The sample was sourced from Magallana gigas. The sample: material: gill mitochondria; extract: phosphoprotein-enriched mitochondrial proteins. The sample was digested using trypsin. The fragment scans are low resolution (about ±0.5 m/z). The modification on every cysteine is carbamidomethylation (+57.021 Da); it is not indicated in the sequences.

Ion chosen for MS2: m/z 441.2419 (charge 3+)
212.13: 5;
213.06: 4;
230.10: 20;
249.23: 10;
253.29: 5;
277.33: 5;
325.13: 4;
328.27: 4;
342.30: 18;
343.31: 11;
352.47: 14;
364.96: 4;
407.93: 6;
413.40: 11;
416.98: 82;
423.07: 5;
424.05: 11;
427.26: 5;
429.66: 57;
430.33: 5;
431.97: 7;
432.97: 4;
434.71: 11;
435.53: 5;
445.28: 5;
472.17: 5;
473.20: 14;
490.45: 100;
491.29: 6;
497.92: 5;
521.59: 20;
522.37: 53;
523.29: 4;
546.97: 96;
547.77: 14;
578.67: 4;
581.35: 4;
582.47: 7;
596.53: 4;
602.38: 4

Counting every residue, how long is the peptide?
Its length is 11 residues.

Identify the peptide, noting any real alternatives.
DNLFEVVTTKR (99%)

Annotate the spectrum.
212.13  b2-H2O
230.10  b2
352.47  y6(2+)
416.98  y7(2+)
473.20  b4-NH3
490.45  y8(2+) or b4
546.97  y9(2+)

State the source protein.
Pleckstrin-like protein domain-containing family A member 2 (CGI_10023922, K1RM81), residues 420 to 430 (not unique: other genes encoding it, 5).

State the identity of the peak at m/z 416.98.
The peak at m/z 416.98 belongs to y7(2+), i.e. the last 7 residues (EVVTTKR), charge 2+.

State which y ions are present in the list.
y6, y7 and y9.